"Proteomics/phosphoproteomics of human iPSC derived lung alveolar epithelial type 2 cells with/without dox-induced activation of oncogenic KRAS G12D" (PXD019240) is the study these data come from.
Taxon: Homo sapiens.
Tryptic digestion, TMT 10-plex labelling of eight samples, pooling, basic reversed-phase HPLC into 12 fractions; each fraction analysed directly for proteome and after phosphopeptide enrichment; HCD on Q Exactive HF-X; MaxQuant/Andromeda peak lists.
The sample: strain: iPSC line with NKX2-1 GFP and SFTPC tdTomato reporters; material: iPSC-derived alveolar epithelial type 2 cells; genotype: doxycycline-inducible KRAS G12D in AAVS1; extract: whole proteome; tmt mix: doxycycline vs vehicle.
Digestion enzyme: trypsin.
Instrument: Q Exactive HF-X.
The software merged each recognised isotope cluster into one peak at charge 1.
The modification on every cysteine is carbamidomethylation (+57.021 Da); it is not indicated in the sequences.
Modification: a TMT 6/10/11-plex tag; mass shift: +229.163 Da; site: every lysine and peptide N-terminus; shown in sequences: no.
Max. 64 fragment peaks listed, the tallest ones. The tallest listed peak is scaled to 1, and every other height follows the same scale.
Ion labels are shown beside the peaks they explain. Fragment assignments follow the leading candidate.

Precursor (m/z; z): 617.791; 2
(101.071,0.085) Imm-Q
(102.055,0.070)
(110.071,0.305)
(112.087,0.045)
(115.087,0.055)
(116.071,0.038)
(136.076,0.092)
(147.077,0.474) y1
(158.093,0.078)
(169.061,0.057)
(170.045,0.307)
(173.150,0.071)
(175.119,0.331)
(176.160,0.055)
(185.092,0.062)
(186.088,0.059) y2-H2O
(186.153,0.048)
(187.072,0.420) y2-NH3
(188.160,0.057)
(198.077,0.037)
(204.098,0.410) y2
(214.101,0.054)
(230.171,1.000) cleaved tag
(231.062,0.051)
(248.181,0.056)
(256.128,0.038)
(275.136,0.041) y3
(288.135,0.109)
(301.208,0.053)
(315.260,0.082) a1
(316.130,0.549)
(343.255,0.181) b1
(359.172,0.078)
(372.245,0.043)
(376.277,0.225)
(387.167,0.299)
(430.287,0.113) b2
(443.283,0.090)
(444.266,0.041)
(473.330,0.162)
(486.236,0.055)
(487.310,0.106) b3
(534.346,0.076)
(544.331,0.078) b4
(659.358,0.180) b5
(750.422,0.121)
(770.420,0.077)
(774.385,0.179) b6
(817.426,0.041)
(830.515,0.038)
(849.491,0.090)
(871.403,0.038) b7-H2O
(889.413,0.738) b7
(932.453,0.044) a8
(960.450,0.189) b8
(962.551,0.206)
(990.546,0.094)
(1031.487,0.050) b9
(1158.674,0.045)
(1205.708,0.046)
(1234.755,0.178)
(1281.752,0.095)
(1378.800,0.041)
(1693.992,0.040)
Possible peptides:
1. LSGGDDDAAGQ (confidence 99%)
Mods: only the fixed ones; Theoretical neutral mass: 1233.5676 Da; Matched intensity: 48%; Source protein: Annexin A6 (ANXA6, P08133); Residues: 320-330; Species: Homo sapiens; Measured neutral mass: 1233.567 Da; Cleavage: one end was not made by the enzyme; Stretches of unproven order: none